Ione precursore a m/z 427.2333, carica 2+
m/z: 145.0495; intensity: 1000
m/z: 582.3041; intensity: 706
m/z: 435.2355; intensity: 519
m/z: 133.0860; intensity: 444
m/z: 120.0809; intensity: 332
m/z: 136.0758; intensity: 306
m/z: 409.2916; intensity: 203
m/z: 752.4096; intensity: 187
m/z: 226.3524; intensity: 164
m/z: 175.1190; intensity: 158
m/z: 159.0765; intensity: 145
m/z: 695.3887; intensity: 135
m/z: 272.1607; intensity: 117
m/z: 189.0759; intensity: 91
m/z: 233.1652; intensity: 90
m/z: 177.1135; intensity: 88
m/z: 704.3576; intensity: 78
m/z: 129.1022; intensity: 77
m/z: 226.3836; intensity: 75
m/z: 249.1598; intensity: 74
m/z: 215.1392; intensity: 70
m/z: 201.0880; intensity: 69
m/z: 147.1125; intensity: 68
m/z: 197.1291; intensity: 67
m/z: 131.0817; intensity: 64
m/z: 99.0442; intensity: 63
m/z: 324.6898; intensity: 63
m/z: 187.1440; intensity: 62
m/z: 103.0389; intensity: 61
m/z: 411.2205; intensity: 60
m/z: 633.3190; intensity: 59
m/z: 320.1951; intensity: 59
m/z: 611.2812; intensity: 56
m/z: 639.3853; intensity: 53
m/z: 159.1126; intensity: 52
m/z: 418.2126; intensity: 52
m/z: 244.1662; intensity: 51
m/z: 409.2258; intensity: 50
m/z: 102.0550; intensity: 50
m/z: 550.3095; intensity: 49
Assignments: 175.12 y1, 435.24 y3, 582.30 y4, 695.39 y5, 752.41 y6, 159.08 b2, 272.16 b3, 418.21 y3-NH3, 131.08 a2, 244.17 a3, 120.08 Imm-F, 136.08 Imm-Y
Proposed sequence: TGIFPYR (secure, 99%)
Mods: none
Mass error: +3.1 ppm
Explained intensity: 45%
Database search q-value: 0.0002
Species: Homo sapiens
Observed mass: 852.452 Da

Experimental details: The biological material was derived from Homo sapiens. Experimental condition: strain: MCF7; material: cells; extract: pan-14-3-3 immunoprecipitation. Enzymatic digestion was performed using trypsin. Note that the data were acquired on Orbitrap Exploris 480 with HCD fragmentation.